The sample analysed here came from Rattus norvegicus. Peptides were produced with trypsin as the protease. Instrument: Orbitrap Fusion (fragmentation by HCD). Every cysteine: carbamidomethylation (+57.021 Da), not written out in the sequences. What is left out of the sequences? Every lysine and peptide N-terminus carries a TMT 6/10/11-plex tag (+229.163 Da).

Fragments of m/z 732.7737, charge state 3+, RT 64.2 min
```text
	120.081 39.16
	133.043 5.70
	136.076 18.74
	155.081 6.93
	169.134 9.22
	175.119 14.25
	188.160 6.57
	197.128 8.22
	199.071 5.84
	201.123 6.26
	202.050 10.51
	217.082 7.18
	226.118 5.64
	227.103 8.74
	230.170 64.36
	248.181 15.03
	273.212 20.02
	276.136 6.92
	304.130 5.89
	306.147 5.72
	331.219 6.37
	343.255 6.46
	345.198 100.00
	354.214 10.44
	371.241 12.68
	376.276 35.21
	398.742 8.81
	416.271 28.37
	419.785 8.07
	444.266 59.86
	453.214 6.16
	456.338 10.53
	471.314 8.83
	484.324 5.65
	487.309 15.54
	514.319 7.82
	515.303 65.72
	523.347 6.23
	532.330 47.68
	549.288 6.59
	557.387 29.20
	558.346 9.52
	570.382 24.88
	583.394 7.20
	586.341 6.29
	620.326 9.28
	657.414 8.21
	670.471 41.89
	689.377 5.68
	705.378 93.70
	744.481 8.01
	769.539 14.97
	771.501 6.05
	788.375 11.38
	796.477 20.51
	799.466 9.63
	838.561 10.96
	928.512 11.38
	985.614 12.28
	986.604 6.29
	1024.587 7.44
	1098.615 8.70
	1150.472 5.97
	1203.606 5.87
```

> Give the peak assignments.
175.119: y1
230.170: intact tag
331.219: b1
354.214: y3-NH3
371.241: y3
484.324: y4
557.387: b3
583.394: y5
670.471: b4
769.539: b5
799.466: y7
838.561: b6-H2O
928.512: y8
985.614: b7
1098.615: y10

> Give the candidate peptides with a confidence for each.
1. TLLLVSELGLESEVLPVR - confident